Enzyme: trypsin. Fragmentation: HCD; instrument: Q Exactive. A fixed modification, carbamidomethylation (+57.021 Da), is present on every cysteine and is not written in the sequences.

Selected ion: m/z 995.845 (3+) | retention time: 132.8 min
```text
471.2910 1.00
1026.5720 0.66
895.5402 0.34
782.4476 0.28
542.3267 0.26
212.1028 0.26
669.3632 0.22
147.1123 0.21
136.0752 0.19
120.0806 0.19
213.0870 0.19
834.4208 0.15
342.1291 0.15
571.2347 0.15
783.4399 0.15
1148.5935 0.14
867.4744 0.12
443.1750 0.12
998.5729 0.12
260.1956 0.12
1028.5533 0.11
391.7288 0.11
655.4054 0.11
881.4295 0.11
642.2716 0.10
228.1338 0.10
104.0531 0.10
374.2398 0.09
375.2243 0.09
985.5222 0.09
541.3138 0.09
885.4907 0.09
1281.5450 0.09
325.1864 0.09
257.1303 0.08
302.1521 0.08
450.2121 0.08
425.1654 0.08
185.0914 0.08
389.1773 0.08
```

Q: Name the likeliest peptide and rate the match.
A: RADVVQILMPDETQAAVYNSEIAPNLK (0.99)

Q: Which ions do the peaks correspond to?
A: Imm-M = 104.05; Imm-Y = 136.08; y1 = 147.11; int PD-CO = 185.09; int PN = 212.10; int PD = 213.09; int VQ = 228.13; y2 = 260.20; int PNL = 325.19; int PDE = 342.13; y3 = 374.24; b7^2 = 391.73; int PDET = 443.18; y4 = 471.29; b5 = 541.31; y5 = 542.33; int PDETQ = 571.23; int PDETQA = 642.27; y6 = 655.41; b6 = 669.36; b7 = 782.45; b15^2 = 834.42; b8 = 895.54; y9 = 985.52; a9 = 998.57; b9 = 1026.57; y10 = 1148.59